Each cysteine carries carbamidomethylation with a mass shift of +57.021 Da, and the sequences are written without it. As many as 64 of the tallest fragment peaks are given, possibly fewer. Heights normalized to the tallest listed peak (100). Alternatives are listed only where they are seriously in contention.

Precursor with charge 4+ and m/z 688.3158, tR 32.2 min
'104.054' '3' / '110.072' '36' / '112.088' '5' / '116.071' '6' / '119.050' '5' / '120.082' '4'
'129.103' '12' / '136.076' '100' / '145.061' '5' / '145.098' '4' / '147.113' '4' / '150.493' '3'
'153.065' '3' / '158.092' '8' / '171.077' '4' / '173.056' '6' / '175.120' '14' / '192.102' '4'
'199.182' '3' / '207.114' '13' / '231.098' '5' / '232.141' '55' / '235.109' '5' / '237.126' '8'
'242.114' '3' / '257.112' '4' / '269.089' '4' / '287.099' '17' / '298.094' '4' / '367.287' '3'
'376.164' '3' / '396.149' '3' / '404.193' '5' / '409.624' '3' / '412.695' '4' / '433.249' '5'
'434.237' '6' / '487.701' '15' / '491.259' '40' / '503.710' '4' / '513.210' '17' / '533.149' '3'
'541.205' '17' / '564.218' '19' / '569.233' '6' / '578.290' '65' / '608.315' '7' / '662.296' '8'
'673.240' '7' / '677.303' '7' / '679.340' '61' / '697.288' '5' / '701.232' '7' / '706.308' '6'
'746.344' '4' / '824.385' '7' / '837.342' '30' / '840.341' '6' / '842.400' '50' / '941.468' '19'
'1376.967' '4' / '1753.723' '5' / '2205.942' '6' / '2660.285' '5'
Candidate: DGNPPAHTCKEDDTASVIYTSGTTGR
Posterior probability: 90%
Calculated mass: 2749.2250 Da; Intensity explained: 61%; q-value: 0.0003; Protein match: AMP-dependent synthetase/ligase domain-containing protein (HMPREF9195_00215, A0AA87TH25); Measured neutral mass: 2749.234 Da; Order taken from the database: D1-G2, P4-I18
Peak labels:
136.076: imm. Y
578.290: y6+
679.340: y7+
232.141: y2+
842.400: y8+
491.259: y5+
110.072: imm. H
287.099: b3+
175.120: y1+
237.126: y5-H2O++
158.092: y1-NH3+
824.385: y8-H2O+
434.237: y4+
173.056: b2+
840.341: b16-NH3++
112.088: imm. R-NH3
145.061: a2+
269.089: b3-H2O+

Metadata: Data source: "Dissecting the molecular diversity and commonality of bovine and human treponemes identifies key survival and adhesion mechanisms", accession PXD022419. The sample: material: cell pellet. Proteins were proteolysed with trypsin. The measurements were made on Q Exactive.